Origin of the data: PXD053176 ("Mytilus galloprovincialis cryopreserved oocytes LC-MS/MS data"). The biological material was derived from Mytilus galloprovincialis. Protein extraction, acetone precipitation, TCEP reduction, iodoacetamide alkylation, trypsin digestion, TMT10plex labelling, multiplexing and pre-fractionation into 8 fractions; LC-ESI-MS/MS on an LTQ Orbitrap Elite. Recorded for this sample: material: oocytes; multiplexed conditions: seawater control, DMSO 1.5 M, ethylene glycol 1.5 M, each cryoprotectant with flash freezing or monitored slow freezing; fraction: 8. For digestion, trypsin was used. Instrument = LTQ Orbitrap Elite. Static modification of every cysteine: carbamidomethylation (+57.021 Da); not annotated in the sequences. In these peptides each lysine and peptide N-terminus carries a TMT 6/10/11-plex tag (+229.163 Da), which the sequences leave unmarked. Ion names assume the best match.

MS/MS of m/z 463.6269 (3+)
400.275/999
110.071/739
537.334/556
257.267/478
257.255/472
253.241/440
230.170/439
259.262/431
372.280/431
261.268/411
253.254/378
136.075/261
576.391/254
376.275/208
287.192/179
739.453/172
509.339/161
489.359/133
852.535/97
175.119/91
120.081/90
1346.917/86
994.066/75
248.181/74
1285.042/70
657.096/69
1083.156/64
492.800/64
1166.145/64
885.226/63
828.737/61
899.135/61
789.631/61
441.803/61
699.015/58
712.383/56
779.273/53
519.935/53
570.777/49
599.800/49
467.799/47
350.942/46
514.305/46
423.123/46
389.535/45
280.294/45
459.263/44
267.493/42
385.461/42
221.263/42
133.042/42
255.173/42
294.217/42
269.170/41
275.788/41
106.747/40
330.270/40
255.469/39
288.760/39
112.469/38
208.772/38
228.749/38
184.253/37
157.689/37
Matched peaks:
  376.275 y1
  489.359 y2
  576.391 y3
  739.453 y4
  852.535 y5
  287.192 b1
  400.275 b2
  537.334 b3
  269.170 b3^2
  372.280 a2
  509.339 a3
  110.071 immonium H
  136.075 immonium Y
  230.170 cleaved tag
Ranked matches:
#1 GIHLYSLK (confidence 99%)
Modifications: only the fixed ones | Formula: C60[13C]8H111N13[15N]2O15 | Explained intensity: 49% | Bond coverage: 7 of 7 | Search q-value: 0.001 | Residues whose order the peaks leave open: none